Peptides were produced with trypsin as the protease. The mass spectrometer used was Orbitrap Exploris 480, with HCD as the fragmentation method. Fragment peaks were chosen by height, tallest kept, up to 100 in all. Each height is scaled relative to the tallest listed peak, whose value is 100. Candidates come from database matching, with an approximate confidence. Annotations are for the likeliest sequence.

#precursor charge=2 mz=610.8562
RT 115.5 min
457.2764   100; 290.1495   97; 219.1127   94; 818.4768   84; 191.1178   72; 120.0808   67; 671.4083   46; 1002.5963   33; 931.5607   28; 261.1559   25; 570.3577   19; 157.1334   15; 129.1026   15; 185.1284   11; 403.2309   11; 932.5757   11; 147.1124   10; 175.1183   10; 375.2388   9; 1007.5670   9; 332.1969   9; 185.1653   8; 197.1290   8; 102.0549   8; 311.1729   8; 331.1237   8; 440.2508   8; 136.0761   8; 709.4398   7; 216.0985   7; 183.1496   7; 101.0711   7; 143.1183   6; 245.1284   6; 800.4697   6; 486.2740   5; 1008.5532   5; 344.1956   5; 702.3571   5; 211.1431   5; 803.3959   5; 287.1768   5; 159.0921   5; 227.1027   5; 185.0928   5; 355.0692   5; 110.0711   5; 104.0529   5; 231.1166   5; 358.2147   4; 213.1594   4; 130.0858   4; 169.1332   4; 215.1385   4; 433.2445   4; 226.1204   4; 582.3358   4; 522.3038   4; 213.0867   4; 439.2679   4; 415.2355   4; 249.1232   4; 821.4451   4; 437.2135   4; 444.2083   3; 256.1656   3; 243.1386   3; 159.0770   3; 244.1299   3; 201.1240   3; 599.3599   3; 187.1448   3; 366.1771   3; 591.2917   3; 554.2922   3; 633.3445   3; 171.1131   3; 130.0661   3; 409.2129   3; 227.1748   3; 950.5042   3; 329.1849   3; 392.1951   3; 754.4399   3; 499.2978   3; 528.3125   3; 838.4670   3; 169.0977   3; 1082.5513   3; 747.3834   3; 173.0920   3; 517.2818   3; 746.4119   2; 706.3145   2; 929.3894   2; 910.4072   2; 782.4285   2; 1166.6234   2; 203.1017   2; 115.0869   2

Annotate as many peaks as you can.
y1 (147.11); y2 (261.16); y4 (457.28); y5 (570.36); y6 (671.41); y7 (818.48); y8 (931.56); y9 (1002.60); b2 (219.11); b3 (290.15); b4 (403.23); y1-18 (129.10); y1-17 (130.09); y2-17 (244.13); y4-18 (439.27); y4-17 (440.25); y7-18 (800.47); b6-18 (633.34); a2 (191.12); a4 (375.24); internal AL-28 (157.13); internal PV-28 (169.13); internal LP-28 (183.15); internal AL (185.13); internal TL-28 (187.14); internal PV (197.13); internal LP (211.14); internal TL (215.14); internal FT (249.12); internal PVN (311.17); internal FAL (332.20); internal ALFT (433.24); Imm-F (120.08)

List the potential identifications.
AFALFTLPVNK
P(correct): 99%

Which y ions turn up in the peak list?
y1, y2, y4, y5, y6, y7, y8 and y9.